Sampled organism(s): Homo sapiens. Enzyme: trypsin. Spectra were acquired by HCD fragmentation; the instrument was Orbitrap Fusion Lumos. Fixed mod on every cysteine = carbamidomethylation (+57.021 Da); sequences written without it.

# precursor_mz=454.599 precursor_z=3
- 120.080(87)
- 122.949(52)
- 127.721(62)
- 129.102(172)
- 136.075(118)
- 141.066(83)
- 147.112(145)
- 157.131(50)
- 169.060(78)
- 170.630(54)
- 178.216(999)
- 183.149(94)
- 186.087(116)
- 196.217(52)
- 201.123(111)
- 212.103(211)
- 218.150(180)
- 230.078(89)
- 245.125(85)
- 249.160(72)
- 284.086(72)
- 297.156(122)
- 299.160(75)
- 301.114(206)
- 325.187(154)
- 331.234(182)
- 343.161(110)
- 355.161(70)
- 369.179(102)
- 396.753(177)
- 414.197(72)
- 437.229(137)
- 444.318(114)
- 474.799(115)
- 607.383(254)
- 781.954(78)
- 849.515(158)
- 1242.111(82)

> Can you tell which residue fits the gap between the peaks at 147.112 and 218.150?
Observed difference: 71.038. Matching residue: alanine (A). Residue mass: 71.037.

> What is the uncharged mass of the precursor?
1360.775 Da, from (m/z − 1.00728) × 3.

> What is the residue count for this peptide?
It contains 11 residues.

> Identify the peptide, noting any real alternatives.
1. ANDLVK(+114.04)YLLAK [99%]

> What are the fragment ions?
y1 at 147.112 | y2 at 218.150 | y3 at 331.234 | y4 at 444.318 | y5 at 607.383 | y6 at 849.515 | y7++ at 474.799 | b2 at 186.087 | b3 at 301.114 | b4 at 414.197 | y1-H2O at 129.102 | y2-NH3 at 201.123 | b2-NH3 at 169.060 | b3-NH3 at 284.086 | internal NDL at 343.161 | imm(Y) at 136.075